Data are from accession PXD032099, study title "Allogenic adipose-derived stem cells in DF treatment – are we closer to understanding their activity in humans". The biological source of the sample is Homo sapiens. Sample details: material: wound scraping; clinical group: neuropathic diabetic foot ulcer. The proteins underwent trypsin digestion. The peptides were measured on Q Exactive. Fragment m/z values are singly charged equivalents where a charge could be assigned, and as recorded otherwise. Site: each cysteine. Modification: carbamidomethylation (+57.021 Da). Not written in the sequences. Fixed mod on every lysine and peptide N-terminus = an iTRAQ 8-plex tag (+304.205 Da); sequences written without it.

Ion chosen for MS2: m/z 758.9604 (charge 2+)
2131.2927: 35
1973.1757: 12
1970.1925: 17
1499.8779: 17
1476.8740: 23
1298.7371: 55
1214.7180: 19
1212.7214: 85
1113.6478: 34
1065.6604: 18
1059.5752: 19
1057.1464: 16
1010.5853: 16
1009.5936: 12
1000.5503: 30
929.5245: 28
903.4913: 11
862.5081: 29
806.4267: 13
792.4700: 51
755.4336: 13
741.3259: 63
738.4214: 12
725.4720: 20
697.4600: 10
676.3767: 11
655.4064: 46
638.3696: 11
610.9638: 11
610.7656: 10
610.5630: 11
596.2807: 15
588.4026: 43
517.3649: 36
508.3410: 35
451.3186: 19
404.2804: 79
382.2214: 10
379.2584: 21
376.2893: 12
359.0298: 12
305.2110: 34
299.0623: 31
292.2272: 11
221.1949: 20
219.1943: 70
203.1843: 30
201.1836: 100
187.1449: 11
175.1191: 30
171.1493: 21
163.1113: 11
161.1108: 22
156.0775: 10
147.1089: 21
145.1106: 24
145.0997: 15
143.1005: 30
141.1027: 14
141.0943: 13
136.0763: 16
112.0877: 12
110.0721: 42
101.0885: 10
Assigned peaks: 110.0721 -> immonium H | 305.2110 -> tag ion | 376.2893 -> a1 | 404.2804 -> b1 | 451.3186 -> y1 | 508.3410 -> y2 | 517.3649 -> b2 | 588.4026 -> b3 | 655.4064 -> y3 | 725.4720 -> b4 | 792.4700 -> y4 | 862.5081 -> b5 | 929.5245 -> y5 | 1000.5503 -> y6 | 1009.5936 -> b6 | 1113.6478 -> y7
Candidates:
1. VLAHHFGK	99%
Mods: only the fixed ones; Calculated monoisotopic mass: 1515.9135 Da; Precursor error: -4.8 ppm; Share of listed intensity explained: 34%; Backbone bonds with an ion: 7 of 7; Organism: Homo sapiens; Cleavage: one end was not made by the enzyme; Stretches of unproven order: none